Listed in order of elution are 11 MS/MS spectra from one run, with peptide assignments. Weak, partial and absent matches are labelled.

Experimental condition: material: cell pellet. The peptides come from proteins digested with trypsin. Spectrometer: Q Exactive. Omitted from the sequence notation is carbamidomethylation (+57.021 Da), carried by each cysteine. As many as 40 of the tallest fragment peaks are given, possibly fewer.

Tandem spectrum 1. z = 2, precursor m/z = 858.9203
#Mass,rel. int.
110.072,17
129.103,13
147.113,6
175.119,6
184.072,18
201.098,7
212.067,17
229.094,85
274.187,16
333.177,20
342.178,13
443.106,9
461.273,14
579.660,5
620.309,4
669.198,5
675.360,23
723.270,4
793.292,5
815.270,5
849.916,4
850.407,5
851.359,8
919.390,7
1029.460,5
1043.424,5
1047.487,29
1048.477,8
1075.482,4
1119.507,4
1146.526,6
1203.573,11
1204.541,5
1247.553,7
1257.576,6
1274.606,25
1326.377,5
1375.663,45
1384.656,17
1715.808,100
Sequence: NNITAGVPNSEHKGEK, carrying a sodium ion in place of a proton (+21.982 Da) at an undetermined site [strong]
Protein match: FMN-binding protein (FUT82_10680, A0A0B7GSV5)
Peak assignments: 110.072: Imm-H, 129.103: y1-H2O, 147.113: y1, 201.098: a2, 212.067: b2-NH3, 229.094: b2, 333.177: y3, 342.178: b3, 461.273: y4, 849.916: prec-H2O 2+, 850.407: prec-NH3 2+, 1047.487: y9, 1119.507: b11, 1203.573: y11, 1257.576: y12-NH3, 1274.606: y12, 1375.663: y13, 1384.656: b13

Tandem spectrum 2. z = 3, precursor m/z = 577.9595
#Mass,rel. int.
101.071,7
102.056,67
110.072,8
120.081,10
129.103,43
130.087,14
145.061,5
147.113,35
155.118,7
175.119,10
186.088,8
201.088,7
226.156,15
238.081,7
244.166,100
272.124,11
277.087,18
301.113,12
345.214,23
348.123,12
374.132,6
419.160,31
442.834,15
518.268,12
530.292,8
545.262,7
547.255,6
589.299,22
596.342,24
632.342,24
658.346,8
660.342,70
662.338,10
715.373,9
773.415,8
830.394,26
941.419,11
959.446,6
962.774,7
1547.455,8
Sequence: KIM[+15.9949]EAAIEN[+0.9840]GQNATPK [strong]
Modifications: oxidation on M3 and deamidation on N9; Calculated mass: 1730.8509 Da; Bonds covered: 11 of 15; Protein match: Outer membrane protein beta-barrel domain-containing protein (FUT82_05695, A0AAE6M798)
Peak assignments: 101.071: Imm-Q, 102.056: Imm-E, 129.103: y1-H2O, 130.087: y1-NH3, 147.113: y1, 186.088: internal-GQ, 201.088: internal-EA, 226.156: y2-H2O, 244.166: y2, 272.124: internal-EAA, 277.087: internal-M[+15.9949]E, 301.113: internal-N[+0.9840]GQ, 345.214: y3, 348.123: internal-M[+15.9949]EA, 419.160: internal-M[+15.9949]EAA, 518.268: b4, 530.292: y5, 589.299: b5, 596.342: b6-CH4SO, 632.342: a6, 658.346: y6, 660.342: b6, 715.373: y7, 773.415: b7, 830.394: y8, 941.419: y9-H2O, 959.446: y9

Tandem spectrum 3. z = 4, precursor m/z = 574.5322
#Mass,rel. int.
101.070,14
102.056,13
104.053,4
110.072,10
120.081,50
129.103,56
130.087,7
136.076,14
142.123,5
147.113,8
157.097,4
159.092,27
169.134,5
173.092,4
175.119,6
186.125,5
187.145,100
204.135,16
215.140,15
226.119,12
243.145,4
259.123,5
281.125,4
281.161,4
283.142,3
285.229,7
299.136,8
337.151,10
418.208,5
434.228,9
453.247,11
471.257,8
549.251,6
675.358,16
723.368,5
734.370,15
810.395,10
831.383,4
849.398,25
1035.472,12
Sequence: TLENKVPSNFEWN[+0.9840]GKDTEGK with an M+1 precursor [strong]
Modifications: deamidation on N13; Calculated mass: 2293.0863 Da; Bonds covered: 8 of 19
Peak assignments: 102.056: Imm-E, 120.081: Imm-F, 129.103: y1-H2O, 130.087: y1-NH3, 147.113: y1, 159.092: Imm-W, 186.125: y2-H2O, 187.145: a2, 204.135: y2, 215.140: b2, 243.145: internal-NK, 281.125: internal-PSN-H2O, 299.136: internal-PSN, 434.228: y4, 471.257: internal-ENKV, 549.251: y5, 734.370: y7, 831.383: y8-H2O, 849.398: y8, 1035.472: y9

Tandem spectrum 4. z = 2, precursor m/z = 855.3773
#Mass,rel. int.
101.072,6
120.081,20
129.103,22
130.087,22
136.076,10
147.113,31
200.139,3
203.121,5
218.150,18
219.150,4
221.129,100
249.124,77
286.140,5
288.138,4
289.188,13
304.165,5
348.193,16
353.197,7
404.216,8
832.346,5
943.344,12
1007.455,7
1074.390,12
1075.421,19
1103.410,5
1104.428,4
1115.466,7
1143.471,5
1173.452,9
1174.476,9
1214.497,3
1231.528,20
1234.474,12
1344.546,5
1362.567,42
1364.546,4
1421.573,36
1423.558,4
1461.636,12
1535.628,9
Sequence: TFVMGVNENEYDAAK with a sodium ion in place of a proton (+21.982 Da); the site is not settled [strong]
Peak assignments: 120.081: Imm-F, 129.103: y1-H2O, 130.087: y1-NH3, 136.076: Imm-Y, 147.113: y1, 200.139: y2-H2O, 218.150: y2, 221.129: a2, 249.124: b2, 288.138: internal-VMG, 289.188: y3, 348.193: b3, 404.216: y4, 832.346: y7, 1143.471: b10, 1214.497: y11-NH3, 1231.528: y11, 1344.546: y12-H2O, 1362.567: y12, 1421.573: b12, 1461.636: y13

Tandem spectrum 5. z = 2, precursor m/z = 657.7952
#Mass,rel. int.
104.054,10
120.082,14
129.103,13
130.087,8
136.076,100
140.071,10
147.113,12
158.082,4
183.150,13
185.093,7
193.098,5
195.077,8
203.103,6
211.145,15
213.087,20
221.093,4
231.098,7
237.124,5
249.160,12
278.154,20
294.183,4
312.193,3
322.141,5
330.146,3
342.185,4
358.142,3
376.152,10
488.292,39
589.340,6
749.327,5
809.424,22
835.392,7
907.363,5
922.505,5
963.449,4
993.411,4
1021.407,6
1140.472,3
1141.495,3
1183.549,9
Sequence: MGYQYIENFK with a sodium ion in place of a proton (+21.982 Da); the site is not settled [strong]
Protein match: Cytoplasmic filament protein A (cfpA, Q9RR47)
Peak assignments: 104.054: Imm-M, 120.082: Imm-F, 129.103: y1-H2O, 130.087: y1-NH3, 136.076: Imm-Y, 147.113: y1, 193.098: internal-GY-CO, 221.093: internal-GY, 294.183: y2, 835.392: y6, 907.363: b7, 963.449: y7, 993.411: a8, 1021.407: b8, 1183.549: y9

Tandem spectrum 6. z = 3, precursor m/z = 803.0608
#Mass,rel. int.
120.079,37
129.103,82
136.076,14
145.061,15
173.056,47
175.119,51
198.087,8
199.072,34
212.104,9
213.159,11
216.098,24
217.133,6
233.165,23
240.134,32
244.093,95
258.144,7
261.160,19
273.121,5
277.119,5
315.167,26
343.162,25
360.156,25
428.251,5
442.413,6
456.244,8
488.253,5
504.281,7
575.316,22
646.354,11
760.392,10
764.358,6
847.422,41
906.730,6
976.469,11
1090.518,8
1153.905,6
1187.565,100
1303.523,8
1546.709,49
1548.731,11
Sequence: N[+0.9840]GAVLFEKPFDPNESNAALTDR with an M+1 precursor [strong]
Modifications: deamidation on N1; Calculated mass: 2405.1499 Da; Bonds covered: 14 of 21; Protein match: UPF0597 protein FUT82_11560 (FUT82_11560, A0A0B7GYP6)
Peak assignments: 120.079: Imm-F, 145.061: a2, 173.056: b2, 175.119: y1, 212.104: internal-PN, 213.159: internal-VL, 216.098: a3, 233.165: internal-LF-CO, 240.134: internal-EK-H2O, 244.093: b3, 258.144: internal-EK, 261.160: internal-LF, 273.121: y2-NH3, 277.119: internal-FE, 315.167: y6-NH3 2+, 343.162: b4, 360.156: internal-PFD, 428.251: a5, 456.244: b5, 488.253: internal-KPFD, 504.281: y4, 575.316: y5, 646.354: y6, 760.392: y7, 847.422: y8, 976.469: y9, 1090.518: y10, 1187.565: y11, 1546.709: y14

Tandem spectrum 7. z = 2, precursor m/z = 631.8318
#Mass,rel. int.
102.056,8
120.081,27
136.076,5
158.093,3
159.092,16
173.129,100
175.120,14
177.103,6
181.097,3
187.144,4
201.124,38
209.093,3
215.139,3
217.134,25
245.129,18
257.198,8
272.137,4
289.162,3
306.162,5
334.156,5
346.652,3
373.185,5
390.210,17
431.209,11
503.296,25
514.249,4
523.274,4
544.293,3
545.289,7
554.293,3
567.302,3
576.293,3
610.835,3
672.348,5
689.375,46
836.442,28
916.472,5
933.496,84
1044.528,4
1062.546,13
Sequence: SLEPFWLTNR [very strong]
Modifications: none; Calculated mass: 1261.6455 Da; Bonds covered: 8 of 9
Peak assignments: 102.056: Imm-E, 120.081: Imm-F, 158.093: y1-NH3, 159.092: Imm-W, 173.129: a2, 175.120: y1, 187.144: internal-LT-CO, 201.124: b2, 215.139: internal-LT, 217.134: internal-PF-CO, 245.129: internal-PF, 272.137: y2-NH3, 289.162: y2, 306.162: internal-FW-CO, 334.156: internal-FW, 373.185: y3-NH3, 390.210: y3, 431.209: internal-PFW, 503.296: y4, 544.293: internal-PFWL, 672.348: y5-NH3, 689.375: y5, 836.442: y6, 916.472: y7-NH3, 933.496: y7, 1044.528: y8-H2O, 1062.546: y8

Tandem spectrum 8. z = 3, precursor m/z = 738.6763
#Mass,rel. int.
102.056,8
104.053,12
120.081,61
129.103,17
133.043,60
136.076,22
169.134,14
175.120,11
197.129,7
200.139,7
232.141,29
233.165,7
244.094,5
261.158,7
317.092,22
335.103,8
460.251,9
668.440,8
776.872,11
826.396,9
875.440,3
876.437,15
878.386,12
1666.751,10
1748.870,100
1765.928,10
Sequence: SSCMPVMGVAAIVGLAGDVEGR, carrying a calcium ion in place of two protons (+37.947 Da) at an undetermined site [weak]
Peak assignments: 102.056: Imm-E, 104.053: Imm-M, 133.043: Imm-C(cam), 169.134: internal-PV-CO, 175.120: y1, 197.129: internal-PV, 232.141: y2, 317.092: b3-H2O, 335.103: b3, 460.251: y4, 776.872: y16 2+, 1748.870: y18

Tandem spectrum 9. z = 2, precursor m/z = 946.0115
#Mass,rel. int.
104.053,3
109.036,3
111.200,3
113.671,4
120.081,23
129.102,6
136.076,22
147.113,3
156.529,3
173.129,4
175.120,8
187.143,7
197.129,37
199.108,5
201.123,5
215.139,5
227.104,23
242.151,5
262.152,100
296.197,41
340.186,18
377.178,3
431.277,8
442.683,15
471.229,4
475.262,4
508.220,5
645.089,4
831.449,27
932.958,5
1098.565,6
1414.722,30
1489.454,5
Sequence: ITVYPEIMIPLIMN[+0.9840]SR [strong]
Modifications: deamidation on N14; Calculated mass: 1889.9995 Da; Bonds covered: 6 of 15
Peak assignments: 104.053: Imm-M, 136.076: Imm-Y, 173.129: internal-TV-CO, 175.120: y1, 187.143: a2, 197.129: b2-H2O, 199.108: internal-PE-CO, 201.123: internal-TV, 215.139: b2, 227.104: internal-PE, 262.152: y2, 296.197: b3-H2O, 340.186: internal-PEI, 377.178: y3, 471.229: internal-PEIM, 508.220: y4, 831.449: y7

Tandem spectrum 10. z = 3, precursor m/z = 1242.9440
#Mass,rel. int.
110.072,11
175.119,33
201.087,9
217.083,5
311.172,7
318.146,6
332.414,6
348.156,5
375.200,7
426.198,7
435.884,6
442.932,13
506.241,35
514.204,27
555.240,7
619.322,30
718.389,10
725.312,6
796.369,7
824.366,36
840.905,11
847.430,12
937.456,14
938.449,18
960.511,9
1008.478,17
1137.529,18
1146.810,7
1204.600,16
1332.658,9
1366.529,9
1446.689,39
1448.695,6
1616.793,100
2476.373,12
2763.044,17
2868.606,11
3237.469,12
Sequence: HFDDPNVLAEVSENLGAAMVGINENEIEVIMAER with an M+1 precursor [strong]
Modifications: none; Calculated mass: 3724.7713 Da; Bonds covered: 12 of 33; Protein match: Pyridoxal 5'-phosphate synthase subunit PdxS (pdxS, A0A0B7GZH6)
Peak assignments: 110.072: Imm-H, 175.119: y1, 201.087: internal-AE, 217.083: internal-SE, 311.172: internal-PNV, 375.200: y3, 426.198: internal-DPNV, 506.241: y4, 619.322: y5, 718.389: y6, 840.905: b15 2+, 847.430: y7, 938.449: b8, 960.511: y8, 1332.658: y11, 1446.689: y12, 1616.793: y14

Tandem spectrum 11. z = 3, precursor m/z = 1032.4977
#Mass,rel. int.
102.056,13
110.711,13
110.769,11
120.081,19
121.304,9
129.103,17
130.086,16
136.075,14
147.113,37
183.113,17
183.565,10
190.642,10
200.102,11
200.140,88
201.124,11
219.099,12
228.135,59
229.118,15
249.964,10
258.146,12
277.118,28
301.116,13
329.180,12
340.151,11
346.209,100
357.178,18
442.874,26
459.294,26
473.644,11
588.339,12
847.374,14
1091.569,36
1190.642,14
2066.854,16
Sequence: NITGSMNEMASGAVQIDN[+0.9840]AVQEVFEIAQK [weak]; or NITGSMNEMASGAVQ[+0.9840]IDNAVQEVFEIAQK [very weak]; or NITGSMN[+0.9840]EMASGAVQIDNAVQEVFEIAQK [very weak]
Peak assignments for the leading candidate: 102.056: Imm-E, 120.081: Imm-F, 129.103: y1-H2O, 130.086: y1-NH3, 147.113: y1, 200.102: internal-AQ, 200.140: a2, 201.124: internal-ID-CO, 228.135: b2, 229.118: internal-ID, 258.146: y2-NH3, 277.118: internal-FE, 329.180: b3, 346.209: y3, 357.178: internal-QID, 459.294: y4, 588.339: y5, 1091.569: y9, 1190.642: y10